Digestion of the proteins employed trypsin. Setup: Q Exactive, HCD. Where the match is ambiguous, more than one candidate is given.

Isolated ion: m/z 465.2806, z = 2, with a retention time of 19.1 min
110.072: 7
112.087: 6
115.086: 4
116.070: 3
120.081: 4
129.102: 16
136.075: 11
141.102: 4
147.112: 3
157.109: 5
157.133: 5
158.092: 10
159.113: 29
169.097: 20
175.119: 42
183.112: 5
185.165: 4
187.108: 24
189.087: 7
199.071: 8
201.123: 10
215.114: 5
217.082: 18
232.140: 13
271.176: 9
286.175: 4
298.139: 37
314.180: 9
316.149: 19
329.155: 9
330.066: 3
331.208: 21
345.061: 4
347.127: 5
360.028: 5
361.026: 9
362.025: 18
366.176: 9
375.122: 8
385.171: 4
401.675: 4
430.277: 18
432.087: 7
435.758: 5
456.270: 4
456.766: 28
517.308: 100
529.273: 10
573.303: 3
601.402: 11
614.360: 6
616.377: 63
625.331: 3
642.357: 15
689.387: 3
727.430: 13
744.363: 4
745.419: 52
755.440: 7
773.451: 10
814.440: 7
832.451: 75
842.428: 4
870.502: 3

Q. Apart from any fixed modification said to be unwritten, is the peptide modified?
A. No, none.

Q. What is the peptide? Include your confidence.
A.
1) RGDSLILR - 0.99

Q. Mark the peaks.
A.
| m/z | ion |
|---|---|
| 112.087 | imm. R-NH3 |
| 157.109 | y1-H2O |
| 158.092 | y1-NH3 |
| 175.119 | y1 |
| 271.176 | y2-NH3 |
| 329.155 | b3 |
| 456.270 | prec-H2O++ |
| 456.766 | prec-NH3++ |
| 529.273 | b5 |
| 601.402 | y5 |
| 614.360 | a6 |
| 625.331 | b6-NH3 |
| 642.357 | b6 |
| 755.440 | b7 |
| 773.451 | y7 |

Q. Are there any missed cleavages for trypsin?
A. No cut occurred after R1, so the count is 1.

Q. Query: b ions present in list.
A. b3, b5, b6 and b7.

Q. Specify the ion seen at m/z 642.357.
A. Peak m/z 642.357 -> b6: the first 6 residues (RGDSLI), charge 1+.